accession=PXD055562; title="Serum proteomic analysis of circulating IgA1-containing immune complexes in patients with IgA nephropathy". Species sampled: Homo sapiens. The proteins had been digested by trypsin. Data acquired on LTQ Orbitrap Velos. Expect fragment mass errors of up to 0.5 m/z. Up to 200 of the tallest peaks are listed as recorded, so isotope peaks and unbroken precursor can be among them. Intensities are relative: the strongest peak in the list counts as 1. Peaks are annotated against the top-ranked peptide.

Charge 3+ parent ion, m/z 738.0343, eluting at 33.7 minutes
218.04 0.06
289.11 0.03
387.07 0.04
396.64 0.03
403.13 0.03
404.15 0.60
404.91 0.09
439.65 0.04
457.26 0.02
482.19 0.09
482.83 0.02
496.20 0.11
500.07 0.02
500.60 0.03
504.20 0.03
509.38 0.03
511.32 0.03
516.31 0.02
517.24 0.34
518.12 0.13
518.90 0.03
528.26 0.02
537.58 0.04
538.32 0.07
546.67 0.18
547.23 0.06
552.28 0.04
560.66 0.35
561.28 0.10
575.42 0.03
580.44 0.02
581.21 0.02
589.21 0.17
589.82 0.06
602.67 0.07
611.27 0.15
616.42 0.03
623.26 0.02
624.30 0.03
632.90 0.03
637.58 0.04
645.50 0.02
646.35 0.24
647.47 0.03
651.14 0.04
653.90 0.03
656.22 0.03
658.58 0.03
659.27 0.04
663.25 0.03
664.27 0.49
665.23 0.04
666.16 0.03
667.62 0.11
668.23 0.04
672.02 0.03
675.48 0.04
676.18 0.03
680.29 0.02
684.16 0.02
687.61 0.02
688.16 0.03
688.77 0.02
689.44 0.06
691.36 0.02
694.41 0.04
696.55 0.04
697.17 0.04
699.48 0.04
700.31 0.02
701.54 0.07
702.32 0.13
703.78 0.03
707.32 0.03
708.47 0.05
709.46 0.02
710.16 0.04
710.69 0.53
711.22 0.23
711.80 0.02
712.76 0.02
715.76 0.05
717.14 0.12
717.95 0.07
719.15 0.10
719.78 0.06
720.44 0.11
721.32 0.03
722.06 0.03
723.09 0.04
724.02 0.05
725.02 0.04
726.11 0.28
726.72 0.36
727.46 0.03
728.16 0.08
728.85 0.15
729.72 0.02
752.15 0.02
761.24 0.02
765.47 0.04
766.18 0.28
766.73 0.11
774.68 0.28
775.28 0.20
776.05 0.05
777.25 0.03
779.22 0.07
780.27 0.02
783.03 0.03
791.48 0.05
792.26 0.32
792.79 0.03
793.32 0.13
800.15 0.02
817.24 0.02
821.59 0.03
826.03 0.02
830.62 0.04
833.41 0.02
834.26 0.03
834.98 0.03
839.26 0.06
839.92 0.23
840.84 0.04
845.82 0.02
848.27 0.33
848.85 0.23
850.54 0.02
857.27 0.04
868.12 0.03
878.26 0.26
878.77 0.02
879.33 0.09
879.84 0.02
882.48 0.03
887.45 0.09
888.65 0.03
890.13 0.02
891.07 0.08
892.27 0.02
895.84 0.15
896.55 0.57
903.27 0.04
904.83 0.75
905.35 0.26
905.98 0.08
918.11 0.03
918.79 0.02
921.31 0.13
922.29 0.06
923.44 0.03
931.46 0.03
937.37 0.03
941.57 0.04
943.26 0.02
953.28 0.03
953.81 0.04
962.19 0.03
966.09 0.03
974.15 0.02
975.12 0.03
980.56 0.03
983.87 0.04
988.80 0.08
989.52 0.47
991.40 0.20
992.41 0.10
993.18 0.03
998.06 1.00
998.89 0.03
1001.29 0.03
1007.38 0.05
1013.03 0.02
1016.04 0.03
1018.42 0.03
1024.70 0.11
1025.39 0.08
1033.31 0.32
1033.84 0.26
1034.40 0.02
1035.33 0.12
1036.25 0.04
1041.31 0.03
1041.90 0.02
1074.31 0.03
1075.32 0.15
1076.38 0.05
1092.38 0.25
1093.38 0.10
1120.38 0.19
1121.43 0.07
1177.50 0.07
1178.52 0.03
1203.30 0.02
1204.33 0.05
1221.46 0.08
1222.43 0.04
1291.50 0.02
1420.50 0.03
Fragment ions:
mz,ion
218.04,y2+ +AK
289.11,y3+ +A
403.13,y4+ +N
516.31,y5+ +I
663.25,y6+ +F
546.67,y10++
611.27,y11++ +E
667.62,y12++ +L
717.14,y13++ +V
664.27,b6+
779.22,b7+ +D
878.26,b8+ +V
991.40,b9+ +L
496.20,b9++
1120.38,b10+ +E
560.66,b10++
1177.50,b11+ +G
589.21,b11++
1291.50,b12+ +N
1420.50,b13+ +E
710.69,b13++
775.28,b14++ +Q
848.27,b15++ +F
904.83,b16++ +I
1033.31,b19++ +NAA
895.84,b16-H2O++
665.23,b6+ isotope
780.27,b7+ isotope
992.41,b9+ isotope
1121.43,b10+ isotope
1178.52,b11+ isotope
Proposed peptide: LGEHNIDVLEGNEQFINAAK with an M+1 precursor
Probability correct: 80%
Lower-ranked matches: TAEHHFTALPTDMKVEWAK, probability 15%
The fragments do not clearly separate these candidates.
Measured neutral mass: 2211.081 Da (M+1 peak)